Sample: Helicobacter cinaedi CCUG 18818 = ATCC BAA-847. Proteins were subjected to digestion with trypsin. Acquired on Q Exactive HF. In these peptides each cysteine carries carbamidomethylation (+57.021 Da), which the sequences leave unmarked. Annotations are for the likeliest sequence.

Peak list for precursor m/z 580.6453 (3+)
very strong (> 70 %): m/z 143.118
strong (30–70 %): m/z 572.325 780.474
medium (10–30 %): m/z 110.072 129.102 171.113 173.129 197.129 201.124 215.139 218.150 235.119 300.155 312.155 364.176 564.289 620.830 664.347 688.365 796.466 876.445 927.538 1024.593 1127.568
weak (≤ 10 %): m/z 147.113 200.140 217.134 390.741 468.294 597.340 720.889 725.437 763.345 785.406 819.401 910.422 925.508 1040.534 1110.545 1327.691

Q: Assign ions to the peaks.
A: {"immonium H": 110.072, "y1-H2O": 129.102, "a2": 143.118, "y1": 147.113, "b2": 171.113, "y2-H2O": 200.140, "y2-NH3": 201.124, "y2": 218.150, "b3": 300.155, "y4": 468.294, "y10 2+": 564.289, "y5": 597.340, "y11 2+": 620.830, "y12 2+": 664.347, "y13 2+": 720.889, "y6": 725.437, "y14 2+": 785.406, "y7": 796.466, "y8": 925.508, "y9": 1040.534, "y10-NH3": 1110.545, "y10": 1127.568, "y12": 1327.691}

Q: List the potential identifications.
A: GIEISLSDEAKEHIAK [very strong, 99%]

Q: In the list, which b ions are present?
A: b2 and b3.

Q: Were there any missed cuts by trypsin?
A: Number missed: 1, directly after K11.

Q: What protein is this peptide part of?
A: Chaperone protein ClpB (clpA, A0AAI8MLV8), residues 789 to 804.